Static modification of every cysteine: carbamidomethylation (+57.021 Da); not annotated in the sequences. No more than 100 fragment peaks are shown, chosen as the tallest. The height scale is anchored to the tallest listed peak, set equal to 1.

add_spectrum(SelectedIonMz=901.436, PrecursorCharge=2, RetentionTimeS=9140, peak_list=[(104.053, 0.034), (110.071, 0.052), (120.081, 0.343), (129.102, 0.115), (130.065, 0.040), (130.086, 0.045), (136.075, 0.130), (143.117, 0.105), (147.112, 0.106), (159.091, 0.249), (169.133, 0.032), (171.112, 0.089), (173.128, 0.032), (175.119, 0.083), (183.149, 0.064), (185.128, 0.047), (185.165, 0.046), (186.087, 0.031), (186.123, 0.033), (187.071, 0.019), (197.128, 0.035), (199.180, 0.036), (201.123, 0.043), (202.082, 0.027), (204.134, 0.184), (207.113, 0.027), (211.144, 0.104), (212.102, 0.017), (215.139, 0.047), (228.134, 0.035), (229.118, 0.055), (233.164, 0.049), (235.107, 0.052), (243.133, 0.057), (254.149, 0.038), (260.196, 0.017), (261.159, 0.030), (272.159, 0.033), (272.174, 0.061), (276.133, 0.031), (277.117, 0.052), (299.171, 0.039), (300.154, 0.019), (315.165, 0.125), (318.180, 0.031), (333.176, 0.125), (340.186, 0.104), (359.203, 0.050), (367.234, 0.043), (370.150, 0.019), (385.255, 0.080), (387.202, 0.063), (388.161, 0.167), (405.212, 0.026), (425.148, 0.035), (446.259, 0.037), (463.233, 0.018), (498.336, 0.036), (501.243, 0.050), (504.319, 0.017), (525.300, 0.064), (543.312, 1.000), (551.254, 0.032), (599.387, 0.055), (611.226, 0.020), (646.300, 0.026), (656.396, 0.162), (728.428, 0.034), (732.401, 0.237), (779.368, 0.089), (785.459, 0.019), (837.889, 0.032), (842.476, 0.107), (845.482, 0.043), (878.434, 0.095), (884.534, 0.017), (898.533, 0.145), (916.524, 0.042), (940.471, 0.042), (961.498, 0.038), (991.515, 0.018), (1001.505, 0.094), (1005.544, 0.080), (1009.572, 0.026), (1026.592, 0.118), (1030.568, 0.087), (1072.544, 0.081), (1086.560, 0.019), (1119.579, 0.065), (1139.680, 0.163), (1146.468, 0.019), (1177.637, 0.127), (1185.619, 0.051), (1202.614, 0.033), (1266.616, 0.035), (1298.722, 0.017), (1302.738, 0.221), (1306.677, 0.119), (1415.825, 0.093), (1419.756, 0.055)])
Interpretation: GIFSMM[Oxidation]NYWLPLEGK
Match probability: 95%
Modified residues: oxidation on M6
Chemical formula: C84H124N18O22S2
Calculated monoisotopic mass: 1800.8579 Da
Matched intensity: 53%
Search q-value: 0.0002
Observed mass: 1800.857 Da
Order taken from the database: G1-I2
Peak assignments: 104.053 -> immonium M, 120.081 -> immonium F, 129.102 -> y1-H2O, 130.086 -> y1-NH3, 136.075 -> immonium Y, 143.117 -> a2, 147.112 -> y1, 159.091 -> immonium W, 171.112 -> b2, 183.149 -> int. LP-CO, 186.123 -> y2-H2O, 187.071 -> int. EG, 204.134 -> y2, 207.113 -> int. FS-CO, 211.144 -> int. LP, 215.139 -> int. LE-CO, 233.164 -> int. IF-CO, 235.107 -> int. FS, 243.133 -> int. LE, 261.159 -> int. IF, 300.154 -> int. LEG, 315.165 -> y3-H2O, 318.180 -> b3, 333.176 -> y3, 340.186 -> int. PLE, 387.202 -> b4-H2O, 405.212 -> b4, 425.148 -> int. M[Oxidation]NY, 446.259 -> y4, 463.233 -> int. YWL, 525.300 -> y5-H2O, 543.312 -> y5, 611.226 -> int. M[Oxidation]NYW, 656.396 -> y6, 842.476 -> y7, 1005.544 -> y8, 1119.579 -> y9, 1146.468 -> b9, 1202.614 -> y10-CH4SO, 1266.616 -> y10

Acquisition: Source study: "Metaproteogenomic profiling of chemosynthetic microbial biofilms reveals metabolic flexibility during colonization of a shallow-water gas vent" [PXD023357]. Sample conditions: organism: microbial mat metagenome (Epsilon- and Gammaproteobacteria); material: filamentous microbial biofilm; setting: shallow-water marine gas vent, about 3 m depth; extract: total protein, Laemmli buffer and urea, in-gel trypsin digest; method: label-free nanoLC-MS/MS, C18, Q Exactive HF, data-dependent acquisition. Protease: trypsin.